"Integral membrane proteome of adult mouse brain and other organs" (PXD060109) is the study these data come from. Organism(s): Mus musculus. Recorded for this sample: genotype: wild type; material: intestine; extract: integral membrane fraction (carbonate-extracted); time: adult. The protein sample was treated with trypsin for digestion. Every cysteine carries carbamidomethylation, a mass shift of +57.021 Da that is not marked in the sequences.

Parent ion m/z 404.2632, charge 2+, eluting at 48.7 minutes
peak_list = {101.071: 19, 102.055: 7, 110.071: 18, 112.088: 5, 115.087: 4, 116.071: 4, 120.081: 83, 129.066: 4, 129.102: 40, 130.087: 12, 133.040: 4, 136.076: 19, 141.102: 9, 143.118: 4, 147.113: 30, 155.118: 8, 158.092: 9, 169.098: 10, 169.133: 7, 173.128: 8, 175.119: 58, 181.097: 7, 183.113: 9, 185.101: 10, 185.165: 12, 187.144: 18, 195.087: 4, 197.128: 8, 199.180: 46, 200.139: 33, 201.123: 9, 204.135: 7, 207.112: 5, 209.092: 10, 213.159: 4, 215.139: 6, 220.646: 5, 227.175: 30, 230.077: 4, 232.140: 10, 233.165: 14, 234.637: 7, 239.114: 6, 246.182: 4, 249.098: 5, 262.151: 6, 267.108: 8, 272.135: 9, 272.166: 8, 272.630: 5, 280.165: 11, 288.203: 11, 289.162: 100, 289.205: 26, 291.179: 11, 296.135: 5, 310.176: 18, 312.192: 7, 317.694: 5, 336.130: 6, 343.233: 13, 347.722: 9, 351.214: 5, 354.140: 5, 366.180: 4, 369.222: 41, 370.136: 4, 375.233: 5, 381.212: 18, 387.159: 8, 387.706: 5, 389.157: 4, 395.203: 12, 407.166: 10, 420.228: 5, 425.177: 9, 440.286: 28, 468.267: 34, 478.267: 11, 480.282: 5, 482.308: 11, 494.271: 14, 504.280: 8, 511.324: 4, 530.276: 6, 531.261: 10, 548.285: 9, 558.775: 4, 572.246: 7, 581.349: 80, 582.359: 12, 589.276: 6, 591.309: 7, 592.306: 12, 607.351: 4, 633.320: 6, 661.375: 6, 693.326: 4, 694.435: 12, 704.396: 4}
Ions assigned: 175.119 = y1 +R, 232.140 = y2 +G, 468.267 = y4 +VH, 234.637 = y4++, 581.349 = y5 +L, 291.179 = y5++, 694.435 = y6 +L, 347.722 = y6++, 227.175 = b2 +LL, 158.092 = y1-NH3, 199.180 = a2, 110.071 = immonium H, 112.088 = immonium R-NH3
Possible sequences:
  LLLVHGR: fairly confident
Molecular formula: C37H66N12O8; Theoretical neutral mass: 806.5127 Da; Precursor error: -1.0 ppm; Share of listed intensity explained: 25%; Bonds covered: 5 of 6; Residues whose order the peaks leave open: V4-H5
Probable second peptide in the scan: THGVVIQPAYK, charge 3, m/z 404.90; its peaks: 147.113 = y1, 239.114 = b2, 296.135 = b3, 310.176 = y2, 381.212 = y3, 395.203 = b4, 478.267 = y4, 494.271 = b5